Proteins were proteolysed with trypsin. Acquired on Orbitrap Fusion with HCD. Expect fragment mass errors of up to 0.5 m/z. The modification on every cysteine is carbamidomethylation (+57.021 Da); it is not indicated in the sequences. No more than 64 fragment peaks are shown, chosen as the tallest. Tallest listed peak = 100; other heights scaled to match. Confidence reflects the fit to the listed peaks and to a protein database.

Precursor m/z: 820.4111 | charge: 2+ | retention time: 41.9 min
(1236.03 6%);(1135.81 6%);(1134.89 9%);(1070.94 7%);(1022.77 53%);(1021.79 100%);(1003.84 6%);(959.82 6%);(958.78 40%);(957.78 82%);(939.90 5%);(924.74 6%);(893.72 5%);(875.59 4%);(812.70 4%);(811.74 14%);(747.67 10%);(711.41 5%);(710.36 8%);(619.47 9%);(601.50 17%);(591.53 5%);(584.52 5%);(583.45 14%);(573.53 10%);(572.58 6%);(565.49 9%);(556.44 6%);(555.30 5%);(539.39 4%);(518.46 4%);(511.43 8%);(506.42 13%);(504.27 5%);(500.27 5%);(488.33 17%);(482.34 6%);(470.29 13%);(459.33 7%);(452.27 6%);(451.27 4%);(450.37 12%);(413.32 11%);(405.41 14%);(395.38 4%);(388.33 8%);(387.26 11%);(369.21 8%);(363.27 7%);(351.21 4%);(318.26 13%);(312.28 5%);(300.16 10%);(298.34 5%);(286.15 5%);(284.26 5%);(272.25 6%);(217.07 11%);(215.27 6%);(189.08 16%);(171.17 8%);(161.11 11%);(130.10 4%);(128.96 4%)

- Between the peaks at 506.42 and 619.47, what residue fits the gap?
  The separation is 113.05, consistent with leucine or isoleucine (L/I) at residue mass 113.08.

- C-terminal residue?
  K, lysine.

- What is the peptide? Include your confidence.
  TSTDTLPLTM(ox)ISSEK, probability 0.99

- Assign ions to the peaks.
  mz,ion
1021.79,y_9
1022.77,y_9 M+1
488.33,b_5-H2O
601.50,b_6-H2O
189.08,b_2
405.41,b_4
506.42,b_5
450.37,y_4
161.11,a_2
387.26,b_4-H2O
1134.89,y_10
619.47,b_6
710.36,y_6
171.17,b_2-H2O
511.43,y_9++
363.27,y_3
1135.81,y_10 M+1
272.25,b_3-H2O
924.74,y_8
1236.03,y_11
1003.84,y_9-H2O
591.53,a_6
451.27,y_4 M+1

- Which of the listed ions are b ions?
  b2, b4, b5 and b6.

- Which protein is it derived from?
  Metalloreductase STEAP4 (STEAP4, F1CNZ4), residues 4 to 18 (not unique: other genes encoding it, 6).